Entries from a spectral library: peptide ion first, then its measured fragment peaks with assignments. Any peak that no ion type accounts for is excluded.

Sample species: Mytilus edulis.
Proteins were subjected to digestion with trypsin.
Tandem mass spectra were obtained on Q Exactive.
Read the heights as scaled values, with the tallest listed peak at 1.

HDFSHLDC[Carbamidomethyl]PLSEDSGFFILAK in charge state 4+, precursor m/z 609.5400
• <mz>189.086</mz><i>0.06</i> <SE-CO internal>
• <mz>199.071</mz><i>0.05</i> <SE-H2O internal>
• <mz>201.124</mz><i>0.07</i> <y2-NH3+>
• <mz>217.082</mz><i>0.07</i> <SE internal>
• <mz>218.149</mz><i>0.17</i> <y2+>
• <mz>253.093</mz><i>0.10</i> <b2+>
• <mz>261.158</mz><i>0.08</i> <FI internal>
• <mz>312.629</mz><i>0.09</i> <b5++>
• <mz>331.234</mz><i>0.33</i> <y3+>
• <mz>352.162</mz><i>0.08</i> <GFF internal>
• <mz>426.685</mz><i>0.31</i> <b7++>
• <mz>444.319</mz><i>0.24</i> <y4+>
• <mz>469.185</mz><i>0.06</i> <b4-H2O+>
• <mz>506.700</mz><i>1.00</i> <b8++>
• <mz>555.223</mz><i>0.29</i> <b9++>
• <mz>591.384</mz><i>0.31</i> <y5+>
• <mz>596.255</mz><i>0.09</i> <a5+>
• <mz>606.242</mz><i>0.05</i> <b5-H2O+>
• <mz>611.764</mz><i>0.05</i> <b10++>
• <mz>624.264</mz><i>0.06</i> <b5+>
• <mz>646.274</mz><i>0.06</i> <b11-H2O++>
• <mz>737.335</mz><i>0.10</i> <b6+>
• <mz>738.461</mz><i>0.07</i> <y6+>
• <mz>795.469</mz><i>0.29</i> <y7+>
• <mz>852.366</mz><i>0.23</i> <b7+>
• <mz>997.542</mz><i>0.18</i> <y9+>
• <mz>1012.390</mz><i>0.31</i> <b8+>
• <mz>1126.594</mz><i>0.06</i> <y10+>
• <mz>1222.535</mz><i>0.06</i> <b10+>
Confidence in the match: secure